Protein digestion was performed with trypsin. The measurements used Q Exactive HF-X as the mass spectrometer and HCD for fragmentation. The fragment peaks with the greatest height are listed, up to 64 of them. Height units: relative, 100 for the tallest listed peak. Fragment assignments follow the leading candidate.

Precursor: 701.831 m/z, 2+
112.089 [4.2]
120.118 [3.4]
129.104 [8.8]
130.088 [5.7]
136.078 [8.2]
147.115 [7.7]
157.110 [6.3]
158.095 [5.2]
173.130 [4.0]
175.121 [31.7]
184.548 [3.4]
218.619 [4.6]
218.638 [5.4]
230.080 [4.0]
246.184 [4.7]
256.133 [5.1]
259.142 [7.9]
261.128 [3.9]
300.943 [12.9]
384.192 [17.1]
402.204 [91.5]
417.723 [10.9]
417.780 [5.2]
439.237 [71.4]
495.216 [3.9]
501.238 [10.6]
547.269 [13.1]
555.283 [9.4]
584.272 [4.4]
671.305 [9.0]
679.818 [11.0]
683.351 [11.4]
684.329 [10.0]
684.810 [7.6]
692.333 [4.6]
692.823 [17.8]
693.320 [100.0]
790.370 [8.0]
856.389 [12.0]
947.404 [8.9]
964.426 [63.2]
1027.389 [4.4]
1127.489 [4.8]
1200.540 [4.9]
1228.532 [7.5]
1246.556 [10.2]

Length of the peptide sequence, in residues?
Peptide length = 11 residues.

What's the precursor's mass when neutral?
By the relation M = (m/z − 1.00728) × 2, M is 1401.647 Da.

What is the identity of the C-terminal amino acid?
Arginine, R.

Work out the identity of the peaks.
112.089 immonium R-NH3 | 136.078 immonium Y | 157.110 y1-H2O | 158.095 y1-NH3 | 175.121 y1 | 259.142 y2-NH3 | 439.237 y3 | 547.269 b4 | 692.823 precursor-H2O^2+ | 693.320 precursor-NH3^2+ | 856.389 y7 | 947.404 b8-NH3 | 964.426 b8 | 1127.489 b9 | 1200.540 a10 | 1228.532 b10 | 1246.556 y10

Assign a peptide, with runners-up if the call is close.
RFNETNSDYTR
Match probability: 99%

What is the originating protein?
UvrABC system protein A (uvrA, A0AB35FXW6, Leuconostoc gelidum), residues 391 to 401 (shared; other genes: 1).

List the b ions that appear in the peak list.
b4, b8, b9 and b10.

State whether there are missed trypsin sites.
1; cleavage was missed after R1.

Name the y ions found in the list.
y1, y3, y7 and y10.